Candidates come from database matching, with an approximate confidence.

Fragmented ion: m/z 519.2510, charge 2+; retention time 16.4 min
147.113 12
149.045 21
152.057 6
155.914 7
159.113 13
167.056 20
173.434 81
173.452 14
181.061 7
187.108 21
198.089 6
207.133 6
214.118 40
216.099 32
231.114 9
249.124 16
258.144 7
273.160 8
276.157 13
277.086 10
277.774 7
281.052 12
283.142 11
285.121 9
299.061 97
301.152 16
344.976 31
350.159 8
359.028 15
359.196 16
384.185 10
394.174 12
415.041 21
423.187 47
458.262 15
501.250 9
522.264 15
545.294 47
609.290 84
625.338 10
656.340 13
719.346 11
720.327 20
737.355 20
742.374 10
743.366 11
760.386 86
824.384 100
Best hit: GGVSQSVM[+15.9949]EK, 99%
Mods: oxidation on M8 | Formula: C41H72N12O17S | Calculated monoisotopic mass: 1036.4859 Da | Error: +1.5 ppm | Explained intensity: 50%
Interpreted peaks:
147.113 → y1
276.157 → y2
423.187 → y3
522.264 → y4
609.290 → y5
737.355 → y6
824.384 → y7
214.118 → b3
301.152 → b4
258.144 → y2-H2O
359.196 → y3-CH4SO
458.262 → y4-CH4SO
545.294 → y5-CH4SO
719.346 → y6-H2O
720.327 → y6-NH3
760.386 → y7-CH4SO
283.142 → b4-H2O

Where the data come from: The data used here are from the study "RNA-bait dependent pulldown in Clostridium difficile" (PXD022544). organism=Clostridioides difficile 630. Experimental condition: strain: 630; material: cell lysate; extract: RNA-bait pull-down eluate (streptavidin beads). Proteins were subjected to digestion with trypsin. Peptides were fragmented with HCD and the spectra were recorded on Orbitrap Fusion.